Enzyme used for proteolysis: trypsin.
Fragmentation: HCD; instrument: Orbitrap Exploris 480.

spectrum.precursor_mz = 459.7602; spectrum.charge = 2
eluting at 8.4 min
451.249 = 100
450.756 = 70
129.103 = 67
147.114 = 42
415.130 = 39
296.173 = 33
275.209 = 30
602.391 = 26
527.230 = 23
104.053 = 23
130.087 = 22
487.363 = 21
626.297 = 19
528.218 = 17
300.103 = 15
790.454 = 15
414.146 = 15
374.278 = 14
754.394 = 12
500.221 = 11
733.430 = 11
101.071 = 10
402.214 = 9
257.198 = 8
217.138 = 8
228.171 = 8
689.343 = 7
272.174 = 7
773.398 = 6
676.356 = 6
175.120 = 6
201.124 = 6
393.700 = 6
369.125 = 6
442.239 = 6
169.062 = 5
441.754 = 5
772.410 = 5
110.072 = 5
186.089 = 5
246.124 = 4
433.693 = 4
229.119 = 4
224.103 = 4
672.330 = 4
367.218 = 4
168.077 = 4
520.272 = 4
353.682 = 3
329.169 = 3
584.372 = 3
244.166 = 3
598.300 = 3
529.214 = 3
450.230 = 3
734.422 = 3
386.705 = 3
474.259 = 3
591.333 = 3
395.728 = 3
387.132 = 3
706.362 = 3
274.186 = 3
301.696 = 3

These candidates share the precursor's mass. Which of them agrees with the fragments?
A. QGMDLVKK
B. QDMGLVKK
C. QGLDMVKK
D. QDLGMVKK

Selected: A, QGMDLVKK. b and y ions matched: 13 for A, 8 for B, 10 for C and 7 for D.

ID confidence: 99%
Ions assigned: 147.114 -> y1 | 275.209 -> y2 | 374.278 -> y3 | 487.363 -> y4 | 602.391 -> y5 | 301.696 -> y5 2+ | 733.430 -> y6 | 367.218 -> y6 2+ | 790.454 -> y7 | 395.728 -> y7 2+ | 186.089 -> b2 | 772.410 -> b7 | 386.705 -> b7 2+ | 129.103 -> y1-H2O | 130.087 -> y1-NH3 | 257.198 -> y2-H2O | 584.372 -> y5-H2O | 168.077 -> b2-H2O | 169.062 -> b2-NH3 | 300.103 -> b3-NH3 | 414.146 -> b4-H2O | 415.130 -> b4-NH3 | 527.230 -> b5-H2O | 528.218 -> b5-NH3 | 626.297 -> b6-H2O | 754.394 -> b7-H2O | 101.071 -> a1 | 450.756 -> precursor-H2O 2+ | 451.249 -> precursor-NH3 2+ | 201.124 -> int DL-CO | 228.171 -> int VK | 229.119 -> int DL | 104.053 -> imm. M